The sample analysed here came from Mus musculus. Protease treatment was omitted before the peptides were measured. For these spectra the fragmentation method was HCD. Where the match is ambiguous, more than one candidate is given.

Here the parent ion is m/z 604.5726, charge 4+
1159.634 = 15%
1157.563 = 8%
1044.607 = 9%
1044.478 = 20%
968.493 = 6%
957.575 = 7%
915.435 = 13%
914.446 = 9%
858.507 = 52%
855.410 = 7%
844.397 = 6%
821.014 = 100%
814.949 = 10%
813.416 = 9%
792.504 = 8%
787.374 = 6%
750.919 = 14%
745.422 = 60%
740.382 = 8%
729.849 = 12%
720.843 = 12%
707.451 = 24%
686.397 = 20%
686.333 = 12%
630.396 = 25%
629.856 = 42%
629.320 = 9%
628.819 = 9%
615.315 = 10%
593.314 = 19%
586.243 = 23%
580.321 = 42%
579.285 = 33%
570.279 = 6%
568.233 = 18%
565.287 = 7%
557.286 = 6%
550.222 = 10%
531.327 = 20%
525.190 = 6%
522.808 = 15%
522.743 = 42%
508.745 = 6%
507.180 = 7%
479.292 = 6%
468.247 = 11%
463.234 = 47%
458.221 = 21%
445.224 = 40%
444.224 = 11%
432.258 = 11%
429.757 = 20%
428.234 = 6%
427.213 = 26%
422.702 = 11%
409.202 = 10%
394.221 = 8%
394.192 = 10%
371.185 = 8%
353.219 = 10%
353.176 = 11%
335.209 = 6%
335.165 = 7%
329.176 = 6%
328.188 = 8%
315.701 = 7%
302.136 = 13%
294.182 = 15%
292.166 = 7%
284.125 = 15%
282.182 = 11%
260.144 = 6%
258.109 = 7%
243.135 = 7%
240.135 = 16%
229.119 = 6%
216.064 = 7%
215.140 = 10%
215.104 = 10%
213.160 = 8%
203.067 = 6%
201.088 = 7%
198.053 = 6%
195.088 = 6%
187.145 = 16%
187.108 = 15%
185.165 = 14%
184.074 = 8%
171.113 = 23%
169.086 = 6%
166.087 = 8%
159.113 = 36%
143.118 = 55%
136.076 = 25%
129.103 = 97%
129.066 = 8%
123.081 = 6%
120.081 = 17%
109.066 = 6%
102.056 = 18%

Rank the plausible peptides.
AKGHYTEGAELVDSVLDVVRKE
Conf.: 95%

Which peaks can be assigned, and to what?
y3 = 432.258, y4 = 531.327, y5 = 630.396, y5²⁺ = 315.701, y6 = 745.422, y7 = 858.507, y7²⁺ = 429.757, y8 = 957.575, y8²⁺ = 479.292, y9 = 1044.607, y9²⁺ = 522.808, y10 = 1159.634, y10²⁺ = 580.321, y11²⁺ = 629.856, y12²⁺ = 686.397, y13²⁺ = 750.919, y15²⁺ = 814.949, b4 = 394.221, b5 = 557.286, b7 = 787.374, b7²⁺ = 394.192, b8 = 844.397, b8²⁺ = 422.702, b9 = 915.435, b9²⁺ = 458.221, b10 = 1044.478, b10²⁺ = 522.743, b11 = 1157.563, b11²⁺ = 579.285, b12²⁺ = 628.819, b13²⁺ = 686.333, b14²⁺ = 729.849, b3-NH3 = 240.135, b11-H2O²⁺ = 570.279, b14-H2O²⁺ = 720.843, internal GA = 129.066, internal SV-CO = 159.113, internal LV-CO = 185.165, internal SV = 187.108, internal GH = 195.088, internal AE = 201.088, internal DS = 203.067, internal LV = 213.160, internal VD = 215.104, internal EL-CO = 215.140, internal LD = 229.119, internal EL = 243.135, internal EGA = 258.109, internal VDS-H2O = 284.125, internal VDS = 302.136, internal LVD = 328.188, immonium E = 102.056, immonium Y = 136.076, b12²⁺ 13C = 629.320

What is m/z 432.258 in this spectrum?
mz=432.258; ion=y3; description=the last 3 residues (RKE), charge 1+

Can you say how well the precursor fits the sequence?
By calculation the m/z is 604.5683, which means an error of +7.1 ppm.

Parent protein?
Tubulin beta-3 chain (Tubb3, Q9ERD7), residues 102 to 123 (other genes whose proteins hold it: 5).